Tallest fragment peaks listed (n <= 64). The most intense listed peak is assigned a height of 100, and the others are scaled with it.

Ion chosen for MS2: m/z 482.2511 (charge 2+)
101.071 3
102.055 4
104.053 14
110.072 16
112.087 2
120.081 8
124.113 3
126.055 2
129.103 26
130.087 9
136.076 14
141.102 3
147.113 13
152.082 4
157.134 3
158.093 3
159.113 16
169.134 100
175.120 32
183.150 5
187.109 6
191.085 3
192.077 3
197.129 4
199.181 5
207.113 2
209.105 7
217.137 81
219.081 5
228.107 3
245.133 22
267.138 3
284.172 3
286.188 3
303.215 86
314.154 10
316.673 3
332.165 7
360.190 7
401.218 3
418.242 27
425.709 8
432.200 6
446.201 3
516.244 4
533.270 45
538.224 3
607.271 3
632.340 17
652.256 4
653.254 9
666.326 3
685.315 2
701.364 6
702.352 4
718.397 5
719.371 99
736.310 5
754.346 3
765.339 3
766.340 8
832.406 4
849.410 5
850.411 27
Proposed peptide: LMSVN[Deamidated]DKR
Assignment confidence: 99%
Precursor error: +2.2 ppm; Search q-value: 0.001; Neutral mass: 962.488 Da
Assigned peaks:
175.12 → y1
303.22 → y2
418.24 → y3
533.27 → y4
267.14 → y4^2
632.34 → y5
316.67 → y5^2
719.37 → y6
360.19 → y6^2
850.41 → y7
425.71 → y7^2
245.13 → b2
332.17 → b3
158.09 → y1-17
286.19 → y2-17
401.22 → y3-17
516.24 → y4-17
701.36 → y6-18
832.41 → y7-18
314.15 → b3-18
217.14 → a2
159.11 → SV-28 internal
187.11 → SV internal
191.09 → MS-28 internal
219.08 → MS internal
104.05 → M immonium
112.09 → R-17 immonium

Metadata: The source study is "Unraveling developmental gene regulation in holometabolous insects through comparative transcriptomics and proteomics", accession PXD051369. The sample originates from Bombyx mori. Peptides were generated by digestion with trypsin. Measured on Orbitrap Exploris 480 (HCD).